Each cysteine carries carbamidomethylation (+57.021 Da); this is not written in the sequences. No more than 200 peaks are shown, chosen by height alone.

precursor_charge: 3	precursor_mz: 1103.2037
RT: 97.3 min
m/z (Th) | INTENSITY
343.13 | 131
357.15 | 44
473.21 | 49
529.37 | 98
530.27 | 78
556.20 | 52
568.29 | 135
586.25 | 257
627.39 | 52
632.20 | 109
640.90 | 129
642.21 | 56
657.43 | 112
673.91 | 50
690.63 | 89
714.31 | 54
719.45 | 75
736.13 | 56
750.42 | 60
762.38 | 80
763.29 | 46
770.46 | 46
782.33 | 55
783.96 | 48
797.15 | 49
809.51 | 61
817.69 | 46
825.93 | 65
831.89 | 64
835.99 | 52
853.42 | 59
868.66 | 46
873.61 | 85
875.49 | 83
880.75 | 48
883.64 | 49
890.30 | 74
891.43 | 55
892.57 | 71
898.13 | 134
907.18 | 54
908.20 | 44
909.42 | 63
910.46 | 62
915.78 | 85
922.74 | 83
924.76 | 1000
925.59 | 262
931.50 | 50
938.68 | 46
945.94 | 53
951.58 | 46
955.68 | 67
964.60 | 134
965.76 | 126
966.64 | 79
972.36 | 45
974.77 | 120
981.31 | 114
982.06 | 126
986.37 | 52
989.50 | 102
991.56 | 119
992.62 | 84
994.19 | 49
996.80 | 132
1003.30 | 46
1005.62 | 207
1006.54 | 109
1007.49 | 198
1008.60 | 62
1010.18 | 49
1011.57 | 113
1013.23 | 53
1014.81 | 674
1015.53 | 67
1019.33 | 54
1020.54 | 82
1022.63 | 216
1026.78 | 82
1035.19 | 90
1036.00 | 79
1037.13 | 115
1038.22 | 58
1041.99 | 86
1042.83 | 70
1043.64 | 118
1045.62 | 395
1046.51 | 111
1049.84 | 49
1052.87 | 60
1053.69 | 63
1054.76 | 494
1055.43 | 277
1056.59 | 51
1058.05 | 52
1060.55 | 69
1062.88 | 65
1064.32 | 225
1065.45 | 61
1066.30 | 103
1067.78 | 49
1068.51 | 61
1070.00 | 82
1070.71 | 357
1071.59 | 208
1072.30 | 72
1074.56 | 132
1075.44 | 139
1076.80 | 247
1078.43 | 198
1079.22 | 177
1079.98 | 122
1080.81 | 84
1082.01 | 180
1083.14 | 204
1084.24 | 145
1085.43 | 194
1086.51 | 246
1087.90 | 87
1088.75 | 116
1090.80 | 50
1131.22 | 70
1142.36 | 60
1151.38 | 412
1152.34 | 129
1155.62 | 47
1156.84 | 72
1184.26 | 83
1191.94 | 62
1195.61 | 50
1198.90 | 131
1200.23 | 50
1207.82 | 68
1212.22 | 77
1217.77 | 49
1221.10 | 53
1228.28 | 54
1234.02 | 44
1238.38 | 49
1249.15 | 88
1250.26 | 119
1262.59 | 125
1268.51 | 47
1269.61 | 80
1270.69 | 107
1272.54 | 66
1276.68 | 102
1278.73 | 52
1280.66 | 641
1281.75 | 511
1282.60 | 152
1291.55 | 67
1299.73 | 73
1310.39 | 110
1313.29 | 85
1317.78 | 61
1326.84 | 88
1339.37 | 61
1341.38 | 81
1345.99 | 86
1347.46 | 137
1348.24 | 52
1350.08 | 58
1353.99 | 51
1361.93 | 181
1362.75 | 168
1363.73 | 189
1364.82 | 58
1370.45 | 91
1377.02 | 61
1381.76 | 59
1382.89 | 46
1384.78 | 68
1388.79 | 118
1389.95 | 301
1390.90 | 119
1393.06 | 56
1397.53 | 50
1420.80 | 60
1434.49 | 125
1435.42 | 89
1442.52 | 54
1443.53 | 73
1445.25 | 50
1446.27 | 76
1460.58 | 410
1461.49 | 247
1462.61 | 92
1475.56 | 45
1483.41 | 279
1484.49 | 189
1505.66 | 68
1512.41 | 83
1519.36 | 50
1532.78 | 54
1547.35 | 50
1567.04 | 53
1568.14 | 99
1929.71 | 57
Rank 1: TLDGEAGS(ph)PVGPDALPADGQVPATQLLAGWPAR 0.80; alternatively T(ph)LDGEAGSPVGPDALPADGQVPATQLLAGWPAR 0.20
The peaks do not settle the modification site.
Protein's organism: Mus musculus; Precursor neutral mass: 3306.589 Da
Peak labels for the first candidate:
mz,ion
343.13,y3
529.37,y4
568.29,y5-H2O
586.25,y5
640.90,y12 2+
657.43,y6
890.30,b9-H2O
891.43,b9-H2O iso1
909.42,b10-H3PO4
924.76,y18 2+
981.31,y19 2+
1005.62,b21-H2O 2+
1007.49,b10 or y20-H2O 2+
1011.57,y9
1014.81,b21 2+
1064.32,b11
1065.45,b11 iso1
1070.71,prec-H3PO4 3+
1074.56,y21 2+
1151.38,y23 2+
1249.15,y25 2+
1269.61,b26 2+
1280.66,y12
1281.75,y12 iso1
1341.38,b29-H3PO4 2+
1347.46,b14
1361.93,b28 2+
1389.95,b29 2+
1460.58,b15
1461.49,b15 iso1
1483.41,b30 2+
1547.35,y31 2+

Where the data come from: Organism: Mus musculus. Recorded for this sample: material: hippocampus; time: 9 months of age; extract: TiO2-enriched phosphopeptides. Enzymatic digestion was performed using trypsin. Note that the data were acquired on LTQ Orbitrap Elite with CID fragmentation. Fragment m/z values are accurate only to about 0.5.